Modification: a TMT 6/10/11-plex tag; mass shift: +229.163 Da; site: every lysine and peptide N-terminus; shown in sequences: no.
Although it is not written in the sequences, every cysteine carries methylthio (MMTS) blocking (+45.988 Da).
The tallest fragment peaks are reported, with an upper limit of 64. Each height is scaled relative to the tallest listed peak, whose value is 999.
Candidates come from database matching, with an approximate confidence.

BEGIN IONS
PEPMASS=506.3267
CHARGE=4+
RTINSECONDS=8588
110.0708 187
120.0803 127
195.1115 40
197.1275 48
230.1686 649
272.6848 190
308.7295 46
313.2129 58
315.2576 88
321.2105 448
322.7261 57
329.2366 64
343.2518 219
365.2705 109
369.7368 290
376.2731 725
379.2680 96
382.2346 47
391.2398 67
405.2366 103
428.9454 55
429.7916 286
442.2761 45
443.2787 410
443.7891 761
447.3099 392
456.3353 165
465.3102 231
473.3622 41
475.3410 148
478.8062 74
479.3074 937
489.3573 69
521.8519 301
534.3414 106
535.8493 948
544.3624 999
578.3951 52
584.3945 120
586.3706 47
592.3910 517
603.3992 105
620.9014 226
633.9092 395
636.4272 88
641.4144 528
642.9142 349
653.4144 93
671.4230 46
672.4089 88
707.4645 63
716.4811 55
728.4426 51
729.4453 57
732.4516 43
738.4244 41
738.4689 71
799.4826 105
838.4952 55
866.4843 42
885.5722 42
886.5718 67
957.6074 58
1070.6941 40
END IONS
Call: GKLEAIITPPPAK (confident, 99%)
Modified residues: only the fixed ones | Molecular formula: C86[13C]12H167N18[15N]3O23 | Theoretical neutral mass: 2021.2857 Da | Intensity explained: 66% | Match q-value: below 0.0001
Identified fragments: 376.2731 is y1 | 447.3099 is y2 | 544.3624 is y3 | 272.6848 is y3²⁺ | 641.4144 is y4 | 321.2105 is y4²⁺ | 738.4689 is y5 | 369.7368 is y5²⁺ | 322.7261 is b2²⁺ | 379.2680 is b3²⁺ | 886.5718 is b4 | 443.7891 is b4²⁺ | 957.6074 is b5 | 479.3074 is b5²⁺ | 1070.6941 is b6 | 535.8493 is b6²⁺ | 592.3910 is b7²⁺ | 642.9142 is b8²⁺ | 633.9092 is b8-H2O²⁺ | 195.1115 is int. PP | 671.4230 is int. KLEA | 230.1686 is tag ion
Probably mixed in: VNPIQGFSAK (3+), giving 443.2787 is b2 | 534.3414 is y3 | 653.4144 is b4 | 838.4952 is b6 | 866.4843 is y6

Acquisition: Species in the dataset: Mus musculus and Rattus norvegicus. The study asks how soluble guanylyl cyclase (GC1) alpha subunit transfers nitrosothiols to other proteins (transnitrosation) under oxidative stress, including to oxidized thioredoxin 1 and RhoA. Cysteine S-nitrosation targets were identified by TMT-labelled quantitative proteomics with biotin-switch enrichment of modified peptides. The peptides result from digestion with trypsin. Tandem mass spectra were obtained on Q Exactive HF.